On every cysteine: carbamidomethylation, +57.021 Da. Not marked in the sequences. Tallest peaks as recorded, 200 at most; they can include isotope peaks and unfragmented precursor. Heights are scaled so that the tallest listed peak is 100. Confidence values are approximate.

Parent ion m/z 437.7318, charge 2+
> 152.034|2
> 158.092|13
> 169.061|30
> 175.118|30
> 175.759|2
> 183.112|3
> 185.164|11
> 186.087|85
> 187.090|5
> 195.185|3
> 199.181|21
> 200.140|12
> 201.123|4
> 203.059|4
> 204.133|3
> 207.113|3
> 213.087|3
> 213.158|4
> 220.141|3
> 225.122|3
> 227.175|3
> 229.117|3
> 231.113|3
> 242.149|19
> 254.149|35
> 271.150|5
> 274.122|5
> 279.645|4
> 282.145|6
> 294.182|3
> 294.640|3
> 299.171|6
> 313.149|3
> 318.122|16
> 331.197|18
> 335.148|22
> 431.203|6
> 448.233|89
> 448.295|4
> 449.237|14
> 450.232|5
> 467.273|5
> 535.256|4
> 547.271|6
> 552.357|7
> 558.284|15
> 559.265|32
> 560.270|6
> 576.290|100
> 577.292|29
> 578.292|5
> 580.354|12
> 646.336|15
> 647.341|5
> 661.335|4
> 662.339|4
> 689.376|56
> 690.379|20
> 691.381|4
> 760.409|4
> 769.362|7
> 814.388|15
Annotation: 576.290 y4, 448.233 y3, 186.087 b2, 689.376 y5, 559.265 y4-NH3, 175.118 y1, 169.061 b2-NH3, 577.292 y4 13C, 335.148 y2, 690.379 y5 13C, 242.149 int IQ, 318.122 y2-NH3, 558.284 y4-H2O, 449.237 y3 13C, 158.092 a2, 299.171 b3, 431.203 y3-NH3, 282.145 b3-NH3, 560.270 y4-NH3 13C, 578.292 y4 13C2, 187.090 b2 13C, 274.122 int LC, 691.381 y5 13C2
Best match: ANIQLCR
Estimated confidence: firm, 99%
Molecular formula: C35H63N13O11S
Mass error: -0.0 ppm
Share of listed intensity explained: 70%
Cleavages seen: 5 of 6
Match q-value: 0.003
Precursor neutral mass: 873.449 Da
Residues the ladder does not order: A1-N2

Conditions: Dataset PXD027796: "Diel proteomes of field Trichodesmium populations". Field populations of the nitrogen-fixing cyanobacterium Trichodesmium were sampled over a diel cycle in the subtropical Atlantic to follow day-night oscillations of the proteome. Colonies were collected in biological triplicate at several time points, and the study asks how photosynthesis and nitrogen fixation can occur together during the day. Experimental condition: organism: Trichodesmium; material: colonies of mixed morphology; setting: open ocean surface, subtropical Atlantic; extract: SDS protein extract, tryptic digest. Protein digestion was performed with trypsin. Mass spectrometer used: Q Exactive HF.